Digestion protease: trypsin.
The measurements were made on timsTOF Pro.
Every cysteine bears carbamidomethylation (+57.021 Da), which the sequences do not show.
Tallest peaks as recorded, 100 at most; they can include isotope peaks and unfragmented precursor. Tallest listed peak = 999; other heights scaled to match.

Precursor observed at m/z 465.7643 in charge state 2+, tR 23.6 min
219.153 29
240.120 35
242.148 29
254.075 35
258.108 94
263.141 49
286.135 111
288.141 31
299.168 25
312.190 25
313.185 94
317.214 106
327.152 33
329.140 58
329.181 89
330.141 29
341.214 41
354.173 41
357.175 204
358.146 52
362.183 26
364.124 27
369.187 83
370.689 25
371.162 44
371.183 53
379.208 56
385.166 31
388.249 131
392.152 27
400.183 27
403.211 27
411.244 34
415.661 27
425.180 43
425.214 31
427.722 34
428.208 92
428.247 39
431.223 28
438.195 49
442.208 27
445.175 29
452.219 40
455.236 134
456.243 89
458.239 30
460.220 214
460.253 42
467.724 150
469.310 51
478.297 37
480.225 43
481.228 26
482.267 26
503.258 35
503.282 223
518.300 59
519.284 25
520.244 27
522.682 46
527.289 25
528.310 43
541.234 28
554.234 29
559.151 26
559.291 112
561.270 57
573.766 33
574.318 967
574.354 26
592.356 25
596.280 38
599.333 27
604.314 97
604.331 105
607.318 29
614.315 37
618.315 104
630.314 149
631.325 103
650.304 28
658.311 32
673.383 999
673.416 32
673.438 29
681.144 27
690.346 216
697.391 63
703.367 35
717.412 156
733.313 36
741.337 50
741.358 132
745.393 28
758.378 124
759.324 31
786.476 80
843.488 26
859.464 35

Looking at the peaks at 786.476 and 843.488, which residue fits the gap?
Observed difference: 57.012. Matching residue: glycine (G). Residue mass: 57.021.

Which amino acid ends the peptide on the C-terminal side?
K = lysine.

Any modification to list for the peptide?
None to report.

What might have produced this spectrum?
SGLVADAVAK, probability 99%

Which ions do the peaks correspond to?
[(242.148, "int(AVA)"), (258.108, "int(ADA)"), (317.214, "y3"), (341.214, "int(GLVA)"), (357.175, "int(VADA)"), (388.249, "y4"), (428.247, "b5"), (503.282, "y5"), (574.318, "y6"), (614.315, "b7"), (673.383, "y7"), (786.476, "y8"), (843.488, "y9")]

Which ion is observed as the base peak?
m/z 673.383 is identified as y7, representing the last 7 residues (VADAVAK), charge 1+.

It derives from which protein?
Methylmalonyl-CoA mutase beta subunit (CCNA_02458, A0A0H3C946), residues 403 to 412.

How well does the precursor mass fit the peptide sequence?
Using the theoretical m/z of 465.7664, one obtains an error of -4.5 ppm.

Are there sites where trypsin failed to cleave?
No site was missed.